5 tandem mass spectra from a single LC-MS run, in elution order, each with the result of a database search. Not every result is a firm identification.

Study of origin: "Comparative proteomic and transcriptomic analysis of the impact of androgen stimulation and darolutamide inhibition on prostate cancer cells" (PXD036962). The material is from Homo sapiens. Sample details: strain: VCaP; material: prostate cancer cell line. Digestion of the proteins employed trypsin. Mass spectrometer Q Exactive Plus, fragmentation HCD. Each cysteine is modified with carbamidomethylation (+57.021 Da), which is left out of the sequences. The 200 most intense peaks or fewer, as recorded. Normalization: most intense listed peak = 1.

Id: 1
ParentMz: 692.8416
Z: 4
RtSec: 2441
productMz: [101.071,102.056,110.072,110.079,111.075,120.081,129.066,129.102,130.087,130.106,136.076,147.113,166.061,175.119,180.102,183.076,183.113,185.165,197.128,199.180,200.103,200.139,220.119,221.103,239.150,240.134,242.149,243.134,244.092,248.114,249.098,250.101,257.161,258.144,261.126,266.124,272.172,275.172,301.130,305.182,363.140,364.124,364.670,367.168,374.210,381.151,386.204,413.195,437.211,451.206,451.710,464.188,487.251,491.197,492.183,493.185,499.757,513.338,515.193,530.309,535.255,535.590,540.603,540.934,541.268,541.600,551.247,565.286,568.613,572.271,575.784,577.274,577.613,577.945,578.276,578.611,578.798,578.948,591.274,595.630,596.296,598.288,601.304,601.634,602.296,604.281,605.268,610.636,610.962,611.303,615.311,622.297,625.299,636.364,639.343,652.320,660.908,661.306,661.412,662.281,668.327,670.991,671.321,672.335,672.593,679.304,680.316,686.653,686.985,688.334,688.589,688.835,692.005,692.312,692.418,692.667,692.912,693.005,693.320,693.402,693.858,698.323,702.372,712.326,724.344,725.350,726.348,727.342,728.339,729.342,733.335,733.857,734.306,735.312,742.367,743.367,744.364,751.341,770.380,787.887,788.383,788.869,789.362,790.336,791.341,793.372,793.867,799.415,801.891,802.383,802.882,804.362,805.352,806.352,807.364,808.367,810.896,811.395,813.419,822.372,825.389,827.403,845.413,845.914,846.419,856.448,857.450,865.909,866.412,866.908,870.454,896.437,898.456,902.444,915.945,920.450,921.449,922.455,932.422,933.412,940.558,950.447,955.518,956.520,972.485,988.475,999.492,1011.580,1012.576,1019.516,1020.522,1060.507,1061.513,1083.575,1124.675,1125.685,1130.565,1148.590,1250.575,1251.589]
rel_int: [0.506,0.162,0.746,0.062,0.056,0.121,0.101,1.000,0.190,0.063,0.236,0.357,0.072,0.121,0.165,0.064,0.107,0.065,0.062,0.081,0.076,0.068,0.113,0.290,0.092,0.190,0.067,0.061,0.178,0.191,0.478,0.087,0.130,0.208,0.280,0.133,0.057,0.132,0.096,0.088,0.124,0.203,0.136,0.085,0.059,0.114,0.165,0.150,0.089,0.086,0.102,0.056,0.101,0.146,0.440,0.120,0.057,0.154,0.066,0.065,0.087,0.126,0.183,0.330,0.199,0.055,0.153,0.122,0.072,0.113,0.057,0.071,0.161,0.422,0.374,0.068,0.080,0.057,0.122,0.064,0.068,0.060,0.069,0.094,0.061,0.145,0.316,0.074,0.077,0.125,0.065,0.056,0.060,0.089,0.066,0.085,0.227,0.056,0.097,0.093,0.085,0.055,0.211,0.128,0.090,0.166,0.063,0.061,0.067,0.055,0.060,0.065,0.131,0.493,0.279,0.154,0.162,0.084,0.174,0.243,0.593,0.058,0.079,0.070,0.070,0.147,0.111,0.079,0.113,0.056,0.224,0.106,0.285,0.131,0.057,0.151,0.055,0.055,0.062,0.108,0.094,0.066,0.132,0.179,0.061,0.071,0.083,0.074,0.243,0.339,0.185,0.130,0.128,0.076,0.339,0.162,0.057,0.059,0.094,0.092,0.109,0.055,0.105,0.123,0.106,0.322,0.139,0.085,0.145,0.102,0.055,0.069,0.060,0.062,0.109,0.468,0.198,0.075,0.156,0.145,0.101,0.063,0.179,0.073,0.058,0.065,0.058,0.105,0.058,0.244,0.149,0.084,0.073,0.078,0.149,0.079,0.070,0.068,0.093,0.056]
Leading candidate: QHDQLEAQKLEYHQVIQQM[Oxidation]EQK at M+1
P(correct): 98%
Matched peaks: a1 = 101.071, Imm-E = 102.056, Imm-H = 110.072, Imm-H M+1 = 111.075, y1-H2O = 129.102, y1-NH3 = 130.087, y1-H2O M+1 = 130.106, Imm-Y = 136.076, y1 = 147.113, internal-AQ = 200.103, internal-QL = 242.149, internal-LE = 243.134, internal-DQ = 244.092, b2-H2O = 248.114, b2-NH3 = 249.098, b2-NH3 M+1 = 250.101, y2-H2O = 257.161, y2-NH3 = 258.144, b2 = 266.124, y2 = 275.172, internal-YH = 301.130, b3-H2O = 363.140, b3-NH3 = 364.124, b6-H2O^2 = 367.168, b3 = 381.151, y3-H2O = 386.204, y4-CH4SO = 487.251, b4-H2O = 491.197, b4-NH3 = 492.183, b4-NH3 M+1 = 493.185, b13^3 = 540.934, b13^3 M+1 = 541.268, b13^3 M+2 = 541.600, y4 = 551.247, y9-H2O^2 = 565.286, b5-H2O = 604.281, b5-NH3 = 605.268, y5-CH4SO = 615.311, b5 = 622.297, b11-NH3^2 = 652.320, y5-NH3 = 662.281, y5 = 679.304, prec-NH3^4 = 688.334, prec-NH3^4 M+1 = 688.589, prec-NH3^4 M+2 = 688.835, y11^2 = 724.344, b12-NH3^2 = 733.857, b6-NH3 = 734.306, b6-NH3 M+1 = 735.312, b12^2 = 742.367, y6-CH4SO = 743.367, y6-CH4SO M+1 = 744.364, b6 = 751.341, y12^2 = 788.869, y6-H2O = 789.362, y6-NH3 = 790.336, y6-NH3 M+1 = 791.341, b13-H2O^2 = 801.891, b13-NH3^2 = 802.383, b13-NH3^2 M+1 = 802.882, b7-H2O = 804.362, b7-NH3 = 805.352, b7-NH3 M+1 = 806.352, y6 = 807.364, y6 M+1 = 808.367, b13^2 = 810.896, b13^2 M+1 = 811.395, y13-CH4SO^2 = 813.419, b7 = 822.372, y13^2 = 845.413, y13^2 M+1 = 845.914, y13^2 M+2 = 846.419, y7-CH4SO = 856.448, y7-CH4SO M+1 = 857.450, b14-H2O^2 = 865.909, b14-NH3^2 = 866.412, b14-NH3^2 M+1 = 866.908, y7-H2O = 902.444, b15-NH3^2 = 915.945, y7 = 920.450, y7 M+1 = 921.449, y7 M+2 = 922.455, b8-H2O = 932.422, b8-NH3 = 933.412, y8-CH4SO = 955.518, y8-CH4SO M+1 = 956.520, b16-NH3^2 = 972.485, y8 = 1019.516, y8 M+1 = 1020.522, b9-H2O = 1060.507, b9-H2O M+1 = 1061.513, y9-CH4SO = 1083.575

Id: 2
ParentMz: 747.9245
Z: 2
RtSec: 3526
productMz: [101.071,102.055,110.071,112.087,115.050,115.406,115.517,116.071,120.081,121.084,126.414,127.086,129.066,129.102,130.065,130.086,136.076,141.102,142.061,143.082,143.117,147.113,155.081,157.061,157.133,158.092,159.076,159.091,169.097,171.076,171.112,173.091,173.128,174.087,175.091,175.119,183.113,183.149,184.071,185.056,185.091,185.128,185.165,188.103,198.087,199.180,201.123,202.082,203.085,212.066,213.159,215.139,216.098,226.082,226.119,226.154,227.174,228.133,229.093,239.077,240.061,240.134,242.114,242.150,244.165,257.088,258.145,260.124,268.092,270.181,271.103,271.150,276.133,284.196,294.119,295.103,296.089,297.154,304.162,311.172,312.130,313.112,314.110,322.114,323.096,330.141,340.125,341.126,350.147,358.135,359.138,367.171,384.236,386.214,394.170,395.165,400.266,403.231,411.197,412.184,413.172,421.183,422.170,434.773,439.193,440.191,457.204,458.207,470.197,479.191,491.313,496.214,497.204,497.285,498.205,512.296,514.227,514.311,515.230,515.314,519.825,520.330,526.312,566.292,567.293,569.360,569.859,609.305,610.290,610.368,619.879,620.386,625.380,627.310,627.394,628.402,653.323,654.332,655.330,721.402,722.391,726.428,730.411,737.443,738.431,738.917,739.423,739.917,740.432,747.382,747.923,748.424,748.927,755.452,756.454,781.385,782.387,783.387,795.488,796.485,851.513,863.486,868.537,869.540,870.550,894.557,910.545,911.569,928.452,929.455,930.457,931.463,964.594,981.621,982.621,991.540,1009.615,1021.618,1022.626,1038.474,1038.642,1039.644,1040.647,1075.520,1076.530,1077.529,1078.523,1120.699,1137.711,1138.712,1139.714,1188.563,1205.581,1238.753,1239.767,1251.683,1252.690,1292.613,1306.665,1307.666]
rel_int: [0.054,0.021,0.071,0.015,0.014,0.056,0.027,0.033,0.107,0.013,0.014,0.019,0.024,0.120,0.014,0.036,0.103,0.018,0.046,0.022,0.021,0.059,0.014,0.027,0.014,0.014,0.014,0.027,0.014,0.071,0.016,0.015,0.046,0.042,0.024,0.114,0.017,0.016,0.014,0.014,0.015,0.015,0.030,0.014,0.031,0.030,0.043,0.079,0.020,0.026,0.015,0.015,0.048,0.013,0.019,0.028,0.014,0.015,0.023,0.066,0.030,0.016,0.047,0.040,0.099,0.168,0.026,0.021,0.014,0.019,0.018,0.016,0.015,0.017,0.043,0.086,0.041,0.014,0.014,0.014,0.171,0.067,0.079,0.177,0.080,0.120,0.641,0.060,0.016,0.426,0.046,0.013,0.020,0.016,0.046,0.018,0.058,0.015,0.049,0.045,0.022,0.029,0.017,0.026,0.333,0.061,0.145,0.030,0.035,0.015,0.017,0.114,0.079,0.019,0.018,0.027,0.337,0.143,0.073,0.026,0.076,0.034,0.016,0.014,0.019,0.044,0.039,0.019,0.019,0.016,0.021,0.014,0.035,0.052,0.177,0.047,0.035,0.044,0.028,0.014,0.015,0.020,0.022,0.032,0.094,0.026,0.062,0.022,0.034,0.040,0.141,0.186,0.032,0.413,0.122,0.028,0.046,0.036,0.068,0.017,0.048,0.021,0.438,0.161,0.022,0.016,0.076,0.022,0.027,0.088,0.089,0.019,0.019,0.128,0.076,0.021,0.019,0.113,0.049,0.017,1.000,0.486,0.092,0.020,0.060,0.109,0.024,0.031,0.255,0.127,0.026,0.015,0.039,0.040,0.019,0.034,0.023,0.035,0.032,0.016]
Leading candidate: [Formyl]-NNTVGLIQLNRPK
P(correct): 90%
Matched peaks: Imm-Q = 101.071, Imm-R-NH3 = 112.087, a1 = 115.050, y1-H2O = 129.102, y1-NH3 = 130.086, internal-GL-CO = 143.117, y1 = 147.113, internal-GL = 171.112, internal-TV-CO = 173.128, internal-TV-H2O = 183.113, internal-NT-CO = 188.103, internal-NT-H2O = 198.087, internal-LI-CO = 199.180, internal-TV = 201.123, internal-NT = 216.098, y2-H2O = 226.154, internal-LI = 227.174, internal-LN = 228.133, a2 = 229.093, b2-H2O = 239.077, b2-NH3 = 240.061, internal-TVG-H2O = 240.134, internal-IQ = 242.150, y2 = 244.165, b2 = 257.088, internal-TVG = 258.145, internal-VGL = 270.181, internal-NR = 271.150, internal-GLI = 284.196, a3 = 330.141, b3-H2O = 340.125, b3-H2O M+1 = 341.126, b3 = 358.135, b3 M+1 = 359.138, internal-LNR = 384.236, y3 = 400.266, y7^2 = 434.773, b4-H2O = 439.193, b4 = 457.204, b4 M+1 = 458.207, y8^2 = 491.313, b5-H2O = 496.214, b5-NH3 = 497.204, y4-NH3 = 497.285, b5-NH3 M+1 = 498.205, internal-QLNR = 512.296, b5 = 514.227, y4 = 514.311, b5 M+1 = 515.230, y4 M+1 = 515.314, y9^2 = 519.825, y9^2 M+1 = 520.330, y10^2 = 569.360, y10^2 M+1 = 569.859, b6-H2O = 609.305, y5-NH3 = 610.368, y11^2 = 619.879, y11^2 M+1 = 620.386, b6 = 627.310, y5 = 627.394, y5 M+1 = 628.402, y6-NH3 = 738.431, prec-H2O^2 = 738.917, prec^2 = 747.923, prec^2 M+1 = 748.424, prec^2 M+2 = 748.927, y6 = 755.452, y6 M+1 = 756.454, y7-NH3 = 851.513, y7 = 868.537, y7 M+1 = 869.540, y7 M+2 = 870.550, y8-NH3 = 964.594, y8 = 981.621, y8 M+1 = 982.621, y9-NH3 = 1021.618, y9-NH3 M+1 = 1022.626, y9 = 1038.642, y9 M+1 = 1039.644, y9 M+2 = 1040.647, y10 = 1137.711, y10 M+1 = 1138.712, y10 M+2 = 1139.714, y11 = 1238.753, y11 M+1 = 1239.767, b11 = 1251.683, b11 M+1 = 1252.690

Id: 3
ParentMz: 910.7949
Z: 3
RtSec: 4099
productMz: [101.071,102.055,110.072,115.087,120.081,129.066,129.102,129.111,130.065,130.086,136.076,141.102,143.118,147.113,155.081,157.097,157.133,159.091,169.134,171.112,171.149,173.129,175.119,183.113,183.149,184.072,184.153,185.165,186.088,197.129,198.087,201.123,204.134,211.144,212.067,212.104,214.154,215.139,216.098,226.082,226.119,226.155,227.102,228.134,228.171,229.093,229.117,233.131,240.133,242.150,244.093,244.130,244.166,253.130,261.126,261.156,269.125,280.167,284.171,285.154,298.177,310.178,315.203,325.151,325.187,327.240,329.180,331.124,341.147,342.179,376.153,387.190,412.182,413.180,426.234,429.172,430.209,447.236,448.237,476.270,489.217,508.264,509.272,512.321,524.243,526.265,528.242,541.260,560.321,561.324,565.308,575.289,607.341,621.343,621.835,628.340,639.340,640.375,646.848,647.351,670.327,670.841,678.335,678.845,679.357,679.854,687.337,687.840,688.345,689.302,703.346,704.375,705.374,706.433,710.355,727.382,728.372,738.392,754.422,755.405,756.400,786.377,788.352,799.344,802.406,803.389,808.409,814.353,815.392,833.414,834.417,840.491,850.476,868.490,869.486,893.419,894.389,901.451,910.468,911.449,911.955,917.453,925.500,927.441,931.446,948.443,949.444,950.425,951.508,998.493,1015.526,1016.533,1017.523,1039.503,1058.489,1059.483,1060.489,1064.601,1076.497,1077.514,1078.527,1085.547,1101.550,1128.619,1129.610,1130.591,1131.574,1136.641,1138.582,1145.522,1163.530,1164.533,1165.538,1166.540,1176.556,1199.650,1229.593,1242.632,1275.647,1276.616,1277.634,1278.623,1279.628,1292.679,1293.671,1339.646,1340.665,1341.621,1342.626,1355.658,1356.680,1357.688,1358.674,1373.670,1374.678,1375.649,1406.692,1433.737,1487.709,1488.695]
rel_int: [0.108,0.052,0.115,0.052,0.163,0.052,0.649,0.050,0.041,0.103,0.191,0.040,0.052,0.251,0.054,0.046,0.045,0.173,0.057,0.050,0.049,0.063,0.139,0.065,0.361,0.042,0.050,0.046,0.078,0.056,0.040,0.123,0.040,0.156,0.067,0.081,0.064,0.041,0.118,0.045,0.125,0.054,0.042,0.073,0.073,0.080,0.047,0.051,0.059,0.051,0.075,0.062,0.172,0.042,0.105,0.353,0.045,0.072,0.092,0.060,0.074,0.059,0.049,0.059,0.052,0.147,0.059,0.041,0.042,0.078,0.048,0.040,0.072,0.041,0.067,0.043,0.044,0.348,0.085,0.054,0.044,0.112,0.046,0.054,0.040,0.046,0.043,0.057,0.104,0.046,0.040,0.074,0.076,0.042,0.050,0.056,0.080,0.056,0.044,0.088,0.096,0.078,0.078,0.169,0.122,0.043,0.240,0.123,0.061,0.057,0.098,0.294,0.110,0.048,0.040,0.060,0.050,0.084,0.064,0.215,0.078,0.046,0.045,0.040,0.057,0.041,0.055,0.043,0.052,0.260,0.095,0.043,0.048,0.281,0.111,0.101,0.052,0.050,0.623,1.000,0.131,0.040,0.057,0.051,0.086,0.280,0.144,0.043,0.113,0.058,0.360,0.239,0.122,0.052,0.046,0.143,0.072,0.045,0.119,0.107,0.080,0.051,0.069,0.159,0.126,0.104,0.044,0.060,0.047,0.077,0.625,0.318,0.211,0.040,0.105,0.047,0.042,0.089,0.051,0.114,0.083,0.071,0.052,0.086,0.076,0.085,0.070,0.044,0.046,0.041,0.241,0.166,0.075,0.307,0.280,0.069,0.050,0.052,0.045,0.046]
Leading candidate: KVVGQQDLM[Oxidation]INNPLSQDEGSLWNK at M+1
P(correct): 99%
Matched peaks: Imm-Q = 101.071, Imm-E = 102.055, y1-H2O = 129.102, y1-NH3 = 130.086, y1 = 147.113, internal-VG = 157.097, Imm-W = 159.091, internal-LS-CO = 173.129, internal-LS-H2O = 183.113, internal-GQ = 186.088, internal-SQ-H2O = 198.087, internal-LS = 201.123, b2-NH3 = 211.144, internal-NP = 212.104, internal-SQ = 216.098, internal-IN = 228.134, b2 = 228.171, internal-NN = 229.093, internal-DL = 229.117, internal-LM[Oxidation]-CO = 233.131, internal-QD = 244.093, y2-NH3 = 244.130, internal-LM[Oxidation] = 261.126, y2 = 261.156, internal-PLS-H2O = 280.167, internal-VGQ = 285.154, internal-PLS = 298.177, internal-NPL = 325.187, b3 = 327.240, internal-LSQ = 329.180, internal-SQD = 331.124, internal-INN = 342.179, internal-DLM[Oxidation] = 376.153, internal-EGSL = 387.190, b8-NH3^2 = 426.234, internal-GQQD = 429.172, y3-NH3 = 430.209, y3 = 447.236, y3 M+1 = 448.237, internal-M[Oxidation]INN = 489.217, b9^2 = 508.264, b5 = 512.321, internal-PLSQD = 541.260, y4 = 560.321, y4 M+1 = 561.324, b11^2 = 621.835, b6 = 640.375, y5 = 647.351, b12-NH3^2 = 670.327, y12-H2O^2 = 678.335, b12^2 = 678.845, y12^2 = 687.337, y12^2 M+1 = 687.840, y12^2 M+2 = 688.345, y6 = 704.375, y6 M+1 = 705.374, b13^2 = 727.382, b7 = 755.405, y7 = 833.414, y7 M+1 = 834.417, a8 = 840.491, b8-H2O = 850.476, b8 = 868.490, b8 M+1 = 869.486, y16^2 = 931.446, y8 = 948.443, y8 M+1 = 949.444, b9-NH3 = 998.493, b9 = 1015.526, b9 M+1 = 1016.533, y9-H2O = 1058.489, y9-NH3 = 1059.483, y9-NH3 M+1 = 1060.489, y9 = 1076.497, b10 = 1128.619, y10-H2O = 1145.522, y10 = 1163.530, y10 M+1 = 1164.533, y10 M+2 = 1165.538, y10 M+3 = 1166.540, y11 = 1276.616, y12-H2O = 1355.658, b12 = 1356.680, b12 M+1 = 1357.688, y12 = 1373.670, y12 M+1 = 1374.678, y13 = 1487.709

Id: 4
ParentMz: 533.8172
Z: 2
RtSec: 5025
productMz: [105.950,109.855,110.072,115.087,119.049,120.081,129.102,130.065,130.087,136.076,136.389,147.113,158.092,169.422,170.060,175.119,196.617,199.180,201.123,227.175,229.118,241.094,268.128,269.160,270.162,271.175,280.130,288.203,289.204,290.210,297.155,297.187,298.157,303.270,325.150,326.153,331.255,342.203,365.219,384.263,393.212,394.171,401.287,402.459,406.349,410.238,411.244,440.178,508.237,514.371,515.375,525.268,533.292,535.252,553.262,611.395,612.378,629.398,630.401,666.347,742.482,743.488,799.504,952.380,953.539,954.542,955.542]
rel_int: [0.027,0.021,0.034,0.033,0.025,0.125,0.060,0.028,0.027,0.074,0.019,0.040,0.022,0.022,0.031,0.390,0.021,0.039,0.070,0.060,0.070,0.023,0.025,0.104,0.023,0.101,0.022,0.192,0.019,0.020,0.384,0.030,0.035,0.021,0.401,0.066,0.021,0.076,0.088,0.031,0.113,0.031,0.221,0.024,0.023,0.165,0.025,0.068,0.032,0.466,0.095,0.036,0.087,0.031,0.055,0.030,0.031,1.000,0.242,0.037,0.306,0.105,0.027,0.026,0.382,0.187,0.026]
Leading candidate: LD[Dehydrated]GGLDLLLR
P(correct): 55%
Matched peaks: y1-NH3 = 158.092, y1 = 175.119, internal-LL-CO = 199.180, internal-LD-CO = 201.123, internal-LL = 227.175, internal-LD = 229.118, b3 = 268.128, y2-NH3 = 271.175, y2 = 288.203, y2 M+1 = 289.204, a4 = 297.155, a4 M+1 = 298.157, b4 = 325.150, b4 M+1 = 326.153, internal-LDL = 342.203, y3-NH3 = 384.263, y3 = 401.287, y4 = 514.371, y4 M+1 = 515.375, a6 = 525.268, b6 = 553.262, y5 = 629.398, y5 M+1 = 630.401, b7 = 666.347, y6 = 742.482, y6 M+1 = 743.488, y7 = 799.504, y9 = 953.539, y9 M+1 = 954.542, y9 M+2 = 955.542

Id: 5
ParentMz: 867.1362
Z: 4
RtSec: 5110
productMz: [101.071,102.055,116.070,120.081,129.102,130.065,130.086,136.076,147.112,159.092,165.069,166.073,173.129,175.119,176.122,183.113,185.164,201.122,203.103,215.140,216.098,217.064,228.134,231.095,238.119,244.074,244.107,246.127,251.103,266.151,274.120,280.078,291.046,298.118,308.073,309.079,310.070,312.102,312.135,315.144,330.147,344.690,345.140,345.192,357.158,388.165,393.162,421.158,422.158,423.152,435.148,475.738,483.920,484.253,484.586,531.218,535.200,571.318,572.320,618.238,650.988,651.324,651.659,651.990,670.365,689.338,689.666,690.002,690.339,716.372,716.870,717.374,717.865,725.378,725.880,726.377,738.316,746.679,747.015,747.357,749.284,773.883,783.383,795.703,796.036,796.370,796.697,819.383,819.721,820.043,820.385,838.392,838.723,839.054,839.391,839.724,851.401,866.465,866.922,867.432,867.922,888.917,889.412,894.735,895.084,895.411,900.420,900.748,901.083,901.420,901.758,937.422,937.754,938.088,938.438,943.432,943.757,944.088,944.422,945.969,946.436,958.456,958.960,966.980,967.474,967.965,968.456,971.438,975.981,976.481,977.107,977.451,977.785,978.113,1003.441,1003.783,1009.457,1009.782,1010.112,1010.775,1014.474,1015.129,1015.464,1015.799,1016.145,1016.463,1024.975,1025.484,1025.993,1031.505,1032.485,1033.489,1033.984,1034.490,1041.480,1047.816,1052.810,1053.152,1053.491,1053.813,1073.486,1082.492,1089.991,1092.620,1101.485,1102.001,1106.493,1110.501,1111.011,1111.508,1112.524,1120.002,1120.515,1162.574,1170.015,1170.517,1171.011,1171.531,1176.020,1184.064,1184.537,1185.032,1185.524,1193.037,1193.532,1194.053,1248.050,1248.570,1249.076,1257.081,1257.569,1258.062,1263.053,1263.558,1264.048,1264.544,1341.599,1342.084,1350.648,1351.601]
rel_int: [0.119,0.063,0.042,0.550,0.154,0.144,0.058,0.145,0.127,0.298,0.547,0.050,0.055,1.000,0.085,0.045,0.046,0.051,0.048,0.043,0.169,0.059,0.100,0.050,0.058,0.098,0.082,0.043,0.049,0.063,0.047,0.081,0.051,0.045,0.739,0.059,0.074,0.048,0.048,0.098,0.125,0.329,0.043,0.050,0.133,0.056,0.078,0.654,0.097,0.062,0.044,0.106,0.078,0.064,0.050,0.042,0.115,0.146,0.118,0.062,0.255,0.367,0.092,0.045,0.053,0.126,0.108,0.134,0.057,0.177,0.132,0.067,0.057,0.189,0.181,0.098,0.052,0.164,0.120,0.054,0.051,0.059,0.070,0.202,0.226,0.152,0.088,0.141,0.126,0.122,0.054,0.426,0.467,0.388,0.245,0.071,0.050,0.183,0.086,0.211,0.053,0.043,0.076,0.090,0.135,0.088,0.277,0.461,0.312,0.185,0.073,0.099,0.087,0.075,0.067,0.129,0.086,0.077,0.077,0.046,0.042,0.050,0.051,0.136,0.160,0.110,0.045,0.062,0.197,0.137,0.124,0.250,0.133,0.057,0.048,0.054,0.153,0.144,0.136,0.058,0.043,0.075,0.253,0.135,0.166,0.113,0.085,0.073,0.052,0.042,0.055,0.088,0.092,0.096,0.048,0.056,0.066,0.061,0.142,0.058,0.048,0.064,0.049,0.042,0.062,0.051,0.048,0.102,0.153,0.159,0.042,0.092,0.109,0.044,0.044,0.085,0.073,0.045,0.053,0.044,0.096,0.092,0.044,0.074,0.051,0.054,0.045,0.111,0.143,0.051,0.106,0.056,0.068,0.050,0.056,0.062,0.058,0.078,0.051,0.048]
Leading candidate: M[Oxidation]CINTEWGAFGDDGSLEDIRTEFDREIDR at M+2
P(correct): 99%
Matched peaks: Imm-E = 102.055, Imm-F = 120.081, Imm-W = 159.092, internal-SL-CO = 173.129, y1 = 175.119, y1 M+1 = 176.122, internal-SL-H2O = 183.113, internal-SL = 201.122, internal-TE-CO = 203.103, internal-NT = 216.098, internal-IN = 228.134, internal-TE = 231.095, b2-CH4SO = 244.074, internal-WG = 244.107, internal-CI-CO = 246.127, internal-CI = 274.120, a2 = 280.078, b2 = 308.073, b2 M+1 = 309.079, internal-WGA = 315.144, y5^2 = 344.690, internal-NTE = 345.140, y5^2 M+1 = 345.192, b3-CH4SO = 357.158, internal-CIN = 388.165, a3 = 393.162, b3 = 421.158, b3 M+1 = 422.158, internal-FGDD = 435.148, y7^2 = 475.738, y11^3 = 483.920, y11^3 M+1 = 484.253, y11^3 M+2 = 484.586, internal-NTEW = 531.218, b4 = 535.200, b5-H2O = 618.238, y16^3 = 650.988, y16^3 M+1 = 651.324, y16^3 M+2 = 651.659, y16^3 M+3 = 651.990, y5-H2O = 670.365, y17^3 = 689.338, y11-H2O^2 = 716.372, y11-H2O^2 M+1 = 716.870, y11-H2O^2 M+2 = 717.374, y11^2 = 725.378, y11^2 M+1 = 725.880, y11^2 M+2 = 726.377, y19^3 = 746.679, y19^3 M+1 = 747.015, y12-H2O^2 = 773.883, y20^3 = 795.703, y20^3 M+1 = 796.036, y20^3 M+2 = 796.370, y21^3 = 819.383, y21^3 M+1 = 819.721, y22^3 = 838.392, y22^3 M+1 = 838.723, y22^3 M+2 = 839.054, y22^3 M+3 = 839.391, y23^3 = 900.420, y23^3 M+1 = 900.748, y23^3 M+2 = 901.083, y23^3 M+3 = 901.420, y24^3 = 943.432, y16-H2O^2 = 966.980, y16-H2O^2 M+1 = 967.474, y16^2 = 975.981, y16^2 M+1 = 976.481, y25^3 = 977.107, y26^3 = 1015.129, y26^3 M+1 = 1015.464, y26^3 M+2 = 1015.799, y17-NH3^2 = 1024.975, y17-NH3^2 M+1 = 1025.484, y17-NH3^2 M+2 = 1025.993, y17^2 = 1033.489, y17^2 M+1 = 1033.984, y17^2 M+2 = 1034.490, y27^3 = 1052.810, y27^3 M+1 = 1053.152, y27^3 M+2 = 1053.491, y18-NH3^2 = 1082.492, y19-H2O^2 = 1110.501, y19-NH3^2 = 1111.011, y19-NH3^2 M+1 = 1111.508, y20-NH3^2 = 1184.537, y20-NH3^2 M+1 = 1185.032, y20-NH3^2 M+2 = 1185.524, y22-NH3^2 = 1248.570, y22-NH3^2 M+1 = 1249.076, y22^2 = 1257.081, y23-NH3^2 = 1341.599